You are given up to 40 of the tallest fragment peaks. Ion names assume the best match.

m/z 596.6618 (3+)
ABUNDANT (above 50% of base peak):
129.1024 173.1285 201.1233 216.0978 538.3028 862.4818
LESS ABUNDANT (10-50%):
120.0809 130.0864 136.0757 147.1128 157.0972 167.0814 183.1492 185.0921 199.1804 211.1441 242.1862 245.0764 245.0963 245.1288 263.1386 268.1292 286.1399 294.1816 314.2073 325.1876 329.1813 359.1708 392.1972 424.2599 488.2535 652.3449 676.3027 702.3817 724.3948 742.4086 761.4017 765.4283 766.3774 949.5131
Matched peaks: 120.0809: immonium F; 129.1024: y1-H2O; 130.0864: y1-NH3; 147.1128: y1; 157.0972: int(PS-CO); 167.0814: int(PS-H2O); 183.1492: int(PI-CO); 185.0921: int(PS); 211.1441: int(PI); 216.0978: b2; 242.1862: int(LK); 245.1288: int(PF); 268.1292: int(PST-H2O); 286.1399: int(PST); 294.1816: y2; 325.1876: int(PIN); 329.1813: b3; 359.1708: int(NPF); 392.1972: int(PFF); 538.3028: y4; 652.3449: y5; 724.3948: b7-H2O; 742.4086: b7; 765.4283: y6; 862.4818: y7; 949.5131: y8
First choice: TNLKPSTPSPINPFFK
Estimated confidence: 99%
Close rivals: none in contention
Calculated monoisotopic mass: 1786.9618 Da | Mass error: +1.0 ppm | Intensity explained: 70% | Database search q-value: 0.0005 | Measured neutral mass: 1786.964 Da | Stretches of unproven order: T1-N2, K4-T7, P13-F14

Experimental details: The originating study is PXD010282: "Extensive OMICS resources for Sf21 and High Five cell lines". Species in the dataset: Spodoptera frugiperda and Trichoplusia ni. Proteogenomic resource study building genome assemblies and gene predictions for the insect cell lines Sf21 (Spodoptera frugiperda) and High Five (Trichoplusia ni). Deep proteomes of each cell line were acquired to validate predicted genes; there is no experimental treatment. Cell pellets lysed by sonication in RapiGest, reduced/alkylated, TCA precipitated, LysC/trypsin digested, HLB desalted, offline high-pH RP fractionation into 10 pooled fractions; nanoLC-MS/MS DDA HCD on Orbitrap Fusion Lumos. Sample details: strain: Sf21; material: cells; extract: tryptic peptides, high pH reversed-phase prefractionated; method: MaxQuant Andromeda peak list, HCD FTMS. The protease here was trypsin. Where isotope peaks gave a fragment's charge, it was converted to its singly charged m/z.